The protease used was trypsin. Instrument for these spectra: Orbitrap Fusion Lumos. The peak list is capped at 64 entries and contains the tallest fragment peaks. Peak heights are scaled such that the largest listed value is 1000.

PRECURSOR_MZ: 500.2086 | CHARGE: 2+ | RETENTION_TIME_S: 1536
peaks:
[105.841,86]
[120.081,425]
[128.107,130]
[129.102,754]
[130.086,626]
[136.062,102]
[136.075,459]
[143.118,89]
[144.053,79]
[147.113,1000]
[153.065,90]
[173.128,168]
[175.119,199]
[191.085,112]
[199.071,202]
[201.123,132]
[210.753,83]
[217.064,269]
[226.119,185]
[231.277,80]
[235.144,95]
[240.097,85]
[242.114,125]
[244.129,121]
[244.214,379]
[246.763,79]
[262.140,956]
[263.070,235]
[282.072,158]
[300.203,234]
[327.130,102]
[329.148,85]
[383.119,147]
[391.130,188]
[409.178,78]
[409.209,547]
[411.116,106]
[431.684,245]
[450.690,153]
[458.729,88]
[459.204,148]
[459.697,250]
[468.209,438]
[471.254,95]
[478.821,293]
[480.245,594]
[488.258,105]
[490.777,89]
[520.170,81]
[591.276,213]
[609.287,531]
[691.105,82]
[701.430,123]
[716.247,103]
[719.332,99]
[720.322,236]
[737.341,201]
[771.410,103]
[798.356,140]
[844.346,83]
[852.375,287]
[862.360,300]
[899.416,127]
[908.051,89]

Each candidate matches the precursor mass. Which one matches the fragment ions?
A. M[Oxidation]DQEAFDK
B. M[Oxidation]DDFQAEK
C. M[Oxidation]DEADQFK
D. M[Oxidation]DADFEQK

It is A, M[Oxidation]DQEAFDK.

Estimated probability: 99%
Ions assigned: 147.113 [y1], 262.140 [y2], 129.102 [y1-H2O], 130.086 [y1-NH3], 480.245 [y4], 409.209 [y3], 609.287 [y5], 468.209 [prec-CH4SO(2+)], 120.081 [imm. F], 852.375 [y7], 720.322 [y6-NH3], 263.070 [b2], 591.276 [y5-H2O], 199.071 [b2-CH4SO], 737.341 [y6], 391.130 [b3], 244.129 [y2-H2O], 327.130 [b3-CH4SO], 719.332 [y6-H2O], 329.148 [int. QEA], 520.170 [b4]